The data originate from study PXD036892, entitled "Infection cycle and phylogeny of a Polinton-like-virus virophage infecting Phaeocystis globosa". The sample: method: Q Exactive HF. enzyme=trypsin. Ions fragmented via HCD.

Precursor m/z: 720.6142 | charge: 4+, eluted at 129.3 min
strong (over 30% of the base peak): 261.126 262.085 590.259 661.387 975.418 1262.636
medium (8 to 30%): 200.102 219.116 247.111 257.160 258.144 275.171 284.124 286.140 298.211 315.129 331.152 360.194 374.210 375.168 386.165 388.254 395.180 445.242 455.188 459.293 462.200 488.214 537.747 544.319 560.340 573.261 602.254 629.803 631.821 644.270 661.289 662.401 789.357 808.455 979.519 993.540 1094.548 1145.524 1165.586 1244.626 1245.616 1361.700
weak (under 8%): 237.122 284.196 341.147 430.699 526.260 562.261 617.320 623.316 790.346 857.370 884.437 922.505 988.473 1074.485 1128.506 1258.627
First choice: NM[+15.9949]ISGAAQADVALLM[+15.9949]VPADGNFTTAIQK, 0.99
Monoisotopic mass: 2878.4205 Da
Error: +2.5 ppm
Matched intensity: 78%
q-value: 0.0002
Protein match: Tr-type G domain-containing protein (PANT1444_LOCUS10410, A0A7S0ELL7)
Neutral mass: 2878.428 Da
Ions assigned:
200.102,internal-AQ
219.116,internal-M[+15.9949]V-CO
247.111,internal-M[+15.9949]V
257.160,y2-H2O
258.144,y2-NH3
261.126,internal-M[+15.9949]I
262.085,b2
275.171,y2
284.124,internal-PAD
284.196,internal-VAL
286.140,internal-ADV
298.211,internal-ALL
315.129,internal-QAD
341.147,internal-PADG
360.194,internal-LM[+15.9949]V
374.210,internal-LLM[+15.9949]
375.168,b3
386.165,internal-AQAD
388.254,y3
455.188,internal-PADGN
459.293,y4
462.200,b4
526.260,b6-CH4SO
560.340,y5
562.261,a6
590.259,b6
602.254,internal-PADGNF
631.821,y12²⁺
644.270,b7-NH3
661.387,y6
789.357,b8
808.455,y7
922.505,y8
975.418,b10
979.519,y9
1074.485,b11
1094.548,y10
1128.506,b12-NH3
1145.524,b12
1165.586,y11
1244.626,y12-H2O
1245.616,y12-NH3
1262.636,y12
1361.700,y13